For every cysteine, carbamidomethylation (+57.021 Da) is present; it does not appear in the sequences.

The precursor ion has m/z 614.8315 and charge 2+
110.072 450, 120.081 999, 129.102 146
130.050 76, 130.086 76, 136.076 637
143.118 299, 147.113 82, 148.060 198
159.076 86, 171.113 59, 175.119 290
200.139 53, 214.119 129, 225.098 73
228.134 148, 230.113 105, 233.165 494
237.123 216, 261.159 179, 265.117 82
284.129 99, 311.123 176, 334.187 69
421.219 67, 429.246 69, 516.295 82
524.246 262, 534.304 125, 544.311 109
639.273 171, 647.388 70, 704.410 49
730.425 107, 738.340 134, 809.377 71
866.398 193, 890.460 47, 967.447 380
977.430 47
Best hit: GIPVHSLITYE [fairly confident]
Modifications: none | Calculated monoisotopic mass: 1227.6499 Da | Error: -1.2 ppm | Matched intensity: 32% | Cleavages seen: 4 of 10 | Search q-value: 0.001 | Precursor neutral mass: 1227.648 Da
Fragment assignments:
immonium H	110.07
y1-H2O	130.05
immonium Y	136.08
a2	143.12
y1	148.06
b2	171.11
y2	311.12
internal PVH	334.19
internal PVHS	421.22
internal PVHSL	534.30
internal PVHSLI	647.39
b7	704.41

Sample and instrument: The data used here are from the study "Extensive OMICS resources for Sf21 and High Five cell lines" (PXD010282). Species in the dataset: Spodoptera frugiperda and Trichoplusia ni. Sample details: strain: Sf21; material: cells; extract: tryptic peptides, high pH reversed-phase prefractionated; method: MaxQuant Andromeda peak list, HCD FTMS. Proteolysis: trypsin. Fragments with a clear isotope pattern were recalculated as singly charged ions.